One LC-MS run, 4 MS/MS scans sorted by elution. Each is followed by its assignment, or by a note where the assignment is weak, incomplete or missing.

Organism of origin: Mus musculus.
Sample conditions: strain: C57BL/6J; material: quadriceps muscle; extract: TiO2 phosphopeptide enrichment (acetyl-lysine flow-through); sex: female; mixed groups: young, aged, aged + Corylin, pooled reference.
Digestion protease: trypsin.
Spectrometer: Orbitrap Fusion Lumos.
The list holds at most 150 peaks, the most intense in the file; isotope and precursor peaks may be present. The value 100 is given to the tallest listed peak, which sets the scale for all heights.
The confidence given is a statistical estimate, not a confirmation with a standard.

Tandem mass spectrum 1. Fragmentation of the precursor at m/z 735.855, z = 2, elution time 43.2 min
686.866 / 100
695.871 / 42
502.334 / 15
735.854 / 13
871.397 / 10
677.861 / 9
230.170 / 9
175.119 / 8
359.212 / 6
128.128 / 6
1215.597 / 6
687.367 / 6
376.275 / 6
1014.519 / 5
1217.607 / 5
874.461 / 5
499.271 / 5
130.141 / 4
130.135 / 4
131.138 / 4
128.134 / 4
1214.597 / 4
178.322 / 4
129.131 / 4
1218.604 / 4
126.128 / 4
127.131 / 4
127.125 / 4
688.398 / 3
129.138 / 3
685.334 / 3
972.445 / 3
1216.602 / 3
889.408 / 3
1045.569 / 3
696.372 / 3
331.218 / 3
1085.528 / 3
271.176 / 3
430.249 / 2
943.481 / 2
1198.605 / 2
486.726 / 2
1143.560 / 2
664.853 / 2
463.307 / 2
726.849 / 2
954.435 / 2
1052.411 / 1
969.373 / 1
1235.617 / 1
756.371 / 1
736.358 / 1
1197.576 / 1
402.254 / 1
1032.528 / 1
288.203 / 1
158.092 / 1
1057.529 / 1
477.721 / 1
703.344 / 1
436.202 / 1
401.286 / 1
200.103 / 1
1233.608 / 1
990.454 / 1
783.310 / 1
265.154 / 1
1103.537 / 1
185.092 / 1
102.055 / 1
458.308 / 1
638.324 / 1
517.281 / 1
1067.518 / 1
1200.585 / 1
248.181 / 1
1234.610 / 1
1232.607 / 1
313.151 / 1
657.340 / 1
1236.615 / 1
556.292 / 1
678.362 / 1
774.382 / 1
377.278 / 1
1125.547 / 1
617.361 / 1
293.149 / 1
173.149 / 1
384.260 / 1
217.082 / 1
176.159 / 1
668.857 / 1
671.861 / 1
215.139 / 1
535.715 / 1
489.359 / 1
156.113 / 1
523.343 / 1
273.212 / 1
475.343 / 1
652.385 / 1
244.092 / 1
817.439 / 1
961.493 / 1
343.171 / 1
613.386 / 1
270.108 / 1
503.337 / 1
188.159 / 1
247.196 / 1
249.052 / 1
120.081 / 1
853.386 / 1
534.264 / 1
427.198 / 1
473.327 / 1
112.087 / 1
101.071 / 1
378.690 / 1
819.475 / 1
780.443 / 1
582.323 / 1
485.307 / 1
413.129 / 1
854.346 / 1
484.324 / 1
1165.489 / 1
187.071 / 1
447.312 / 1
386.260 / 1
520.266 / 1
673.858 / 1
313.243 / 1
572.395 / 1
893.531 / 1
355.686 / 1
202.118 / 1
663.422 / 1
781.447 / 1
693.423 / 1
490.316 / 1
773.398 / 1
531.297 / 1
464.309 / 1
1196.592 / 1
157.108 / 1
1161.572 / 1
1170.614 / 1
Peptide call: [TMT6plex]-EAS[Phospho]GEADTLLR 99%
Modified residues: a TMT 6/10/11-plex tag on the N-terminus and phosphorylation on S3; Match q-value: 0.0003; Neutral mass: 1469.695 Da
Assigned peaks: 175.119 -> y1, 288.203 -> y2, 401.286 -> y3, 502.334 -> y4, 617.361 -> y5, 688.398 -> y6, 817.439 -> y7, 874.461 -> y8, 359.212 -> b1, 430.249 -> b2, 783.310 -> b5, 854.346 -> b6, 969.373 -> b7, 157.108 -> y1-18, 158.092 -> y1-17, 271.176 -> y2-17, 384.260 -> y3-17, 484.324 -> y4-18, 485.307 -> y4-17, 943.481 -> y9-98, 1014.519 -> y10-98, 499.271 -> b3-98, 556.292 -> b4-98, 685.334 -> b5-98, 756.371 -> b6-98, 871.397 -> b7-98, 972.445 -> b8-98, 1052.411 -> b8-18, 1085.528 -> b9-98, 1165.489 -> b9-18, 1198.605 -> b10-98, 331.218 -> a1, 402.254 -> a2, 686.866 -> prec-98(2+), 726.849 -> prec-18(2+), 735.854 -> prec(2+), 187.071 -> int. GE, 215.139 -> int. TL, 217.082 -> int. DT, 102.055 -> imm. E, 112.087 -> imm. R-17, 230.170 -> whole tag, 126.128 -> tag reporter, 127.125 -> tag reporter, 127.131 -> tag reporter, 128.128 -> tag reporter, 128.134 -> tag reporter, 129.131 -> tag reporter, 129.138 -> tag reporter, 130.135 -> tag reporter, 130.141 -> tag reporter, 131.138 -> tag reporter, 503.337 -> y4 M+1, 687.367 -> prec-98(2+) M+1, 736.358 -> prec(2+) M+1

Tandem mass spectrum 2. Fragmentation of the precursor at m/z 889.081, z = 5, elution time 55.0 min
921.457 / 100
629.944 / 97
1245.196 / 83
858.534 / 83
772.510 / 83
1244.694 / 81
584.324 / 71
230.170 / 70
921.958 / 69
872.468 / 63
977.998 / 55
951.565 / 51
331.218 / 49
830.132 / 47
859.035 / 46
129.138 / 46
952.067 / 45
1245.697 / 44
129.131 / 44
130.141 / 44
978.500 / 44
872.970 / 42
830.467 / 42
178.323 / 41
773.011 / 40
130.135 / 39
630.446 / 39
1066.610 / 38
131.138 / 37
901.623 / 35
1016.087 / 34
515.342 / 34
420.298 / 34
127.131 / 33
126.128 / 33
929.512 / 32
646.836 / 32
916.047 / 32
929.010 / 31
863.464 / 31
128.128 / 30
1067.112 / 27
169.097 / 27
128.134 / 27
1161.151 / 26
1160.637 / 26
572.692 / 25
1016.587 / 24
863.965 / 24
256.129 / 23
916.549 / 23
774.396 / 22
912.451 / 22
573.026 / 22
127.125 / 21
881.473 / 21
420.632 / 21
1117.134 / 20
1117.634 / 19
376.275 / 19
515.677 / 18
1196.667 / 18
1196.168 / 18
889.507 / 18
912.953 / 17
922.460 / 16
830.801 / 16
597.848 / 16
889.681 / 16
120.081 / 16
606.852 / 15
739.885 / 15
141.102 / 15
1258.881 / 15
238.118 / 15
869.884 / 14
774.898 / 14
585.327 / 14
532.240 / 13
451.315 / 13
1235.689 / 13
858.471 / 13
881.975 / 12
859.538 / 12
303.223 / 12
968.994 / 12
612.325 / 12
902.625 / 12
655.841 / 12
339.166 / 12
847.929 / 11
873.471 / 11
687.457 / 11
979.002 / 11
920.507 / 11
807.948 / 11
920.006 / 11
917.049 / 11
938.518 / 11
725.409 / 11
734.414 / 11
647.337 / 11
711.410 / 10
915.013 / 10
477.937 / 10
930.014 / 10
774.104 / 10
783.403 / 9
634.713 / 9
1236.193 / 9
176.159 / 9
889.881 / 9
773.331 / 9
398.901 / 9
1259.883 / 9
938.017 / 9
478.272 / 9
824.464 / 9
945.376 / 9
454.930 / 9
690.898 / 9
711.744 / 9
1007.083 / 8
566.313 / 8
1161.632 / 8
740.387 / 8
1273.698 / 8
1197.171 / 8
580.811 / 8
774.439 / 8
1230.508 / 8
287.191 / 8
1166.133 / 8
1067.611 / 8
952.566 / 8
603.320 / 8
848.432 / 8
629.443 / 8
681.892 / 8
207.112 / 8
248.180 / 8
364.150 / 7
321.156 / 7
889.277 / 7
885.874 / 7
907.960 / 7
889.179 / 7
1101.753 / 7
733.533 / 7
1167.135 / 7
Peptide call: [TMT6plex]-TPSS[Phospho]PSK[TMT6plex]SPASFEIPASTTEADGDGLNK[TMT6plex]PAK[TMT6plex]K[TMT6plex] 65% / [TMT6plex]-TPS[Phospho]SPSK[TMT6plex]SPASFEIPASTTEADGDGLNK[TMT6plex]PAK[TMT6plex]K[TMT6plex] 20%
Neutral mass: 4440.369 Da
Assigned peaks for the leading candidate: 376.275 -> y1, 733.533 -> y2, 901.623 -> y4, 451.315 -> y4(2+), 1258.881 -> y5, 629.944 -> y5(2+), 420.298 -> y5(3+), 331.218 -> b1, 612.325 -> b7(2+), 655.841 -> b8(2+), 739.885 -> b10(2+), 783.403 -> b11(2+), 921.457 -> b13(2+), 977.998 -> b14(2+), 1007.083 -> y13-17(2+), 1235.689 -> y18-17(2+), 584.324 -> b4-98, 603.320 -> b7-18(2+), 606.852 -> b8-98(2+), 646.836 -> b8-18(2+), 690.898 -> b10-98(2+), 734.414 -> b11-98(2+), 774.396 -> b11-18(2+), 807.948 -> b12-98(2+), 847.929 -> b12-18(2+), 872.468 -> b13-98(2+), 912.451 -> b13-18(2+), 929.010 -> b14-98(2+), 968.994 -> b14-18(2+), 303.223 -> a1, 141.102 -> int. PA-28, 169.097 -> int. PA, 238.118 -> int. SPA-18, 256.129 -> int. SPA, 364.150 -> int. SFE, 532.240 -> int. PASFE, 120.081 -> imm. F, 230.170 -> whole tag, 126.128 -> tag reporter, 127.125 -> tag reporter, 127.131 -> tag reporter, 128.128 -> tag reporter, 128.134 -> tag reporter, 129.131 -> tag reporter, 129.138 -> tag reporter, 130.135 -> tag reporter, 130.141 -> tag reporter, 131.138 -> tag reporter, 420.632 -> y5(3+) M+1, 585.327 -> b4-98 M+1, 630.446 -> y5(2+) M+1, 647.337 -> b8-18(2+) M+1, 740.387 -> b10(2+) M+1, 774.898 -> b11-18(2+) M+1, 848.432 -> b12-18(2+) M+1, 872.970 -> b13-98(2+) M+1, 873.471 -> b13-98(2+) M+2, 902.625 -> y4 M+1, 912.953 -> b13-18(2+) M+1, 921.958 -> b13(2+) M+1, 922.460 -> b13(2+) M+2, 929.512 -> b14-98(2+) M+1, 930.014 -> b14-98(2+) M+2, 978.500 -> b14(2+) M+1, 979.002 -> b14(2+) M+2, 1236.193 -> y18-17(2+) M+1, 1259.883 -> y5 M+1

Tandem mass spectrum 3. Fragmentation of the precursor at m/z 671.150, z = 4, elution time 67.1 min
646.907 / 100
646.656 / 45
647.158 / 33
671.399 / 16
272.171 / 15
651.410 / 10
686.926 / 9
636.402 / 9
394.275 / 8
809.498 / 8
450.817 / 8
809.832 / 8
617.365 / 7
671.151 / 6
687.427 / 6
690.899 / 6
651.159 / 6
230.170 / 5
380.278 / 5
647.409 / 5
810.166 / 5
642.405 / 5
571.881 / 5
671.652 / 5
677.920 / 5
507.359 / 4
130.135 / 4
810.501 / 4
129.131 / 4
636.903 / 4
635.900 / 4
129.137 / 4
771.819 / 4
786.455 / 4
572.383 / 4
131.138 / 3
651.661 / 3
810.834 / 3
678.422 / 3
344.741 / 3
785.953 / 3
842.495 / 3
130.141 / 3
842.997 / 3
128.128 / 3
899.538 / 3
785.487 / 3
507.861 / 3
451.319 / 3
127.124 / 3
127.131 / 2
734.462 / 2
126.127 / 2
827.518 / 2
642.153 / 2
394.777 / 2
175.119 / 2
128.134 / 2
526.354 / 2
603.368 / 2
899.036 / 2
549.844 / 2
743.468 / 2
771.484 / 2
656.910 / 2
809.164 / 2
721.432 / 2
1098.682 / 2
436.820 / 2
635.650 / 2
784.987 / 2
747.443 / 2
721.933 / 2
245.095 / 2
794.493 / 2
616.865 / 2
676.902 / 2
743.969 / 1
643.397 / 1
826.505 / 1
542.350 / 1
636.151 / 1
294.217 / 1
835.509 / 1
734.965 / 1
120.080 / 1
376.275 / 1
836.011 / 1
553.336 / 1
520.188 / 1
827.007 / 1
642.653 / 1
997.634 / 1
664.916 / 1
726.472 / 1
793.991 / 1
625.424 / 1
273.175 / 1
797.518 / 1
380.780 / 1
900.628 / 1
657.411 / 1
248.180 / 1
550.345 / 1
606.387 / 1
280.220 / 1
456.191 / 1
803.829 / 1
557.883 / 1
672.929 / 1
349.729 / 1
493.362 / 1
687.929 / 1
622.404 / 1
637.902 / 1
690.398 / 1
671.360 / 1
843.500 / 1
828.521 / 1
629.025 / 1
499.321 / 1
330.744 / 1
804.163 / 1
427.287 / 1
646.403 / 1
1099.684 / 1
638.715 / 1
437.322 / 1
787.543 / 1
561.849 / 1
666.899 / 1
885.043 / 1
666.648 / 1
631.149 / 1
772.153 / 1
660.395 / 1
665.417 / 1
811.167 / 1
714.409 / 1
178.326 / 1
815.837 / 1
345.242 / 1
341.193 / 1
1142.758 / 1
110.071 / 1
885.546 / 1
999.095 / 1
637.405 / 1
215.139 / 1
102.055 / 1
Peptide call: [TMT6plex]-K[TMT6plex]TVIIEETITTVVK[TMT6plex]S[Phospho]PR 95%
Modified residues: a TMT 6/10/11-plex tag on the N-terminus, a TMT 6/10/11-plex tag on K1, a TMT 6/10/11-plex tag on K14 and phosphorylation on S15; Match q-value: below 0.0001; Neutral mass: 2680.571 Da
Assigned peaks: 175.119 -> y1, 272.171 -> y2, 294.217 -> b1(2+), 344.741 -> b2(2+), 787.543 -> b3, 394.275 -> b3(2+), 900.628 -> b4, 450.817 -> b4(2+), 507.359 -> b5(2+), 1142.758 -> b6, 571.881 -> b6(2+), 636.402 -> b7(2+), 686.926 -> b8(2+), 743.468 -> b9(2+), 793.991 -> b10(2+), 341.193 -> y3-98, 349.729 -> y4-98(2+), 797.518 -> y5-98, 997.634 -> y7-98, 499.321 -> y7-98(2+), 1098.682 -> y8-98, 549.844 -> y8-98(2+), 606.387 -> y9-98(2+), 656.910 -> y10-98(2+), 721.432 -> y11-98(2+), 785.953 -> y12-98(2+), 842.495 -> y13-98(2+), 899.036 -> y14-98(2+), 999.095 -> y16-98(2+), 677.920 -> b8-18(2+), 734.462 -> b9-18(2+), 784.987 -> b10-18(2+), 835.509 -> b11-18(2+), 885.043 -> b12-18(2+), 646.656 -> prec-98(4+), 666.648 -> prec-18(4+), 666.899 -> prec-17(4+), 671.151 -> prec(4+), 215.139 -> int. TI, 102.055 -> imm. E, 230.170 -> whole tag, 126.127 -> tag reporter, 127.124 -> tag reporter, 127.131 -> tag reporter, 128.128 -> tag reporter, 128.134 -> tag reporter, 129.131 -> tag reporter, 129.137 -> tag reporter, 130.135 -> tag reporter, 130.141 -> tag reporter, 131.138 -> tag reporter, 273.175 -> y2 M+1, 345.242 -> b2(2+) M+1, 394.777 -> b3(2+) M+1, 451.319 -> b4(2+) M+1, 507.861 -> b5(2+) M+1, 550.345 -> y8-98(2+) M+1, 572.383 -> b6(2+) M+1, 636.903 -> b7(2+) M+1, 637.405 -> b7(2+) M+2, 637.902 -> b7(2+) M+3, 646.907 -> prec-98(4+) M+1, 647.158 -> prec-98(4+) M+2, 647.409 -> prec-98(4+) M+3, 657.411 -> y10-98(2+) M+1, 671.399 -> prec(4+) M+1, 671.652 -> prec(4+) M+2, 678.422 -> b8-18(2+) M+1, 687.427 -> b8(2+) M+1, 687.929 -> b8(2+) M+2, 721.933 -> y11-98(2+) M+1, 734.965 -> b9-18(2+) M+1, 743.969 -> b9(2+) M+1, 785.487 -> b10-18(2+) M+1, 786.455 -> y12-98(2+) M+1, 794.493 -> b10(2+) M+1, 836.011 -> b11-18(2+) M+1, 842.997 -> y13-98(2+) M+1, 843.500 -> y13-98(2+) M+2, 885.546 -> b12-18(2+) M+1, 899.538 -> y14-98(2+) M+1, 1099.684 -> y8-98 M+1

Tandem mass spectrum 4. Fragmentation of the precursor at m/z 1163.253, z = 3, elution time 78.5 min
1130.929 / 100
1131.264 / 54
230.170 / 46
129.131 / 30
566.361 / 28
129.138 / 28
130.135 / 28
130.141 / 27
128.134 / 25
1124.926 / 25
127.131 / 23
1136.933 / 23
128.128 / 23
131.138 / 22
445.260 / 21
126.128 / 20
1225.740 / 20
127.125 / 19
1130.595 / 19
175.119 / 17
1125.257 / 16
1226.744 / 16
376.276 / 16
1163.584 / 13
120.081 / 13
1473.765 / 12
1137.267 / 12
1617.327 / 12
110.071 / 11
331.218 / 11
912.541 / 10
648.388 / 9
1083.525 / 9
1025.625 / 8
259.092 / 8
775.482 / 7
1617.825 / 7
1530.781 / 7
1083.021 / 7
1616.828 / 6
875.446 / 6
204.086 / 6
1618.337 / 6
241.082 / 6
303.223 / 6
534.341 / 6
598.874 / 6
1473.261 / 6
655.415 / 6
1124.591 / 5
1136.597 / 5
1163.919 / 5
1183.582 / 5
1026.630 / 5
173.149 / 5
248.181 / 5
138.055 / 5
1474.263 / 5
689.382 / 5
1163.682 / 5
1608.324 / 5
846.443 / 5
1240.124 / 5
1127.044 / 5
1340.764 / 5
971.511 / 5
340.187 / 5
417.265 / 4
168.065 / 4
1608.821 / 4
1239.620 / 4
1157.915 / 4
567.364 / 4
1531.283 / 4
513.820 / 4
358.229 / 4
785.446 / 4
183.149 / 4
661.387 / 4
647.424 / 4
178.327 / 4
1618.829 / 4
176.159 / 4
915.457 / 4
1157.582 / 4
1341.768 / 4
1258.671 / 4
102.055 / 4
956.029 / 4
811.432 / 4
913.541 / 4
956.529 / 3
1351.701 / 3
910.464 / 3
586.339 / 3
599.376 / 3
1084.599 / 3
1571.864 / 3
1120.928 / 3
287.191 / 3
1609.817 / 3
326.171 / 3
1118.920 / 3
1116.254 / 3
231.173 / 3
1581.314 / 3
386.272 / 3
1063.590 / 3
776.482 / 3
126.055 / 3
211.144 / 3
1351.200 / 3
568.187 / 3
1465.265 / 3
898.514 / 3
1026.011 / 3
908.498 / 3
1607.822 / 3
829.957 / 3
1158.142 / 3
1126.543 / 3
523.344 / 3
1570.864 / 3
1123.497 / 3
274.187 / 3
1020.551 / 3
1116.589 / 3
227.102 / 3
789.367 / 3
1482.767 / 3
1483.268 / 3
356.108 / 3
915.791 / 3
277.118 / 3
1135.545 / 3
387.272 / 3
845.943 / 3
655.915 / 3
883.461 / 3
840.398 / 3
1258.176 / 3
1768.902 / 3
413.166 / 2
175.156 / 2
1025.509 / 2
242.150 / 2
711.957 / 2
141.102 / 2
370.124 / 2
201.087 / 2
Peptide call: [TMT6plex]-TNPFGESGGSTK[TMT6plex]S[Phospho]ETEDSILHQLFIVR 95%
Modified residues: a TMT 6/10/11-plex tag on the N-terminus, a TMT 6/10/11-plex tag on K12 and phosphorylation on S13; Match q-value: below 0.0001; Neutral mass: 3486.737 Da
Assigned peaks: 175.119 -> y1, 274.187 -> y2, 534.341 -> y4, 647.424 -> y5, 775.482 -> y6, 912.541 -> y7, 1025.625 -> y8, 1225.740 -> y10, 1340.764 -> y11, 1570.864 -> y13, 331.218 -> b1, 445.260 -> b2, 689.382 -> b4, 875.446 -> b6, 811.432 -> b12(2+), 1063.590 -> y16-98(2+), 1258.176 -> y21-98(2+), 1351.200 -> y23-98(2+), 1473.261 -> y25-98(2+), 845.943 -> b13-98(2+), 910.464 -> b14-98(2+), 1025.509 -> b16-98(2+), 1083.021 -> b17-98(2+), 1123.497 -> b17-17(2+), 1126.543 -> b18-98(2+), 1239.620 -> b20-98(2+), 303.223 -> a1, 417.265 -> a2, 661.387 -> a4, 1130.595 -> prec-98(3+), 1157.582 -> prec-17(3+), 102.055 -> imm. E, 110.071 -> imm. H, 120.081 -> imm. F, 230.170 -> whole tag, 126.128 -> tag reporter, 127.125 -> tag reporter, 127.131 -> tag reporter, 128.128 -> tag reporter, 128.134 -> tag reporter, 129.131 -> tag reporter, 129.138 -> tag reporter, 130.135 -> tag reporter, 130.141 -> tag reporter, 131.138 -> tag reporter, 231.173 -> whole tag M+1, 776.482 -> y6 M+1, 846.443 -> b13-98(2+) M+1, 913.541 -> y7 M+1, 1026.011 -> b16-98(2+) M+1, 1026.630 -> y8 M+1, 1083.525 -> b17-98(2+) M+1, 1127.044 -> b18-98(2+) M+1, 1157.915 -> prec-17(3+) M+1, 1226.744 -> y10 M+1, 1240.124 -> b20-98(2+) M+1, 1258.671 -> y21-98(2+) M+1, 1341.768 -> y11 M+1, 1351.701 -> y23-98(2+) M+1, 1473.765 -> y25-98(2+) M+1, 1474.263 -> y25-98(2+) M+2, 1571.864 -> y13 M+1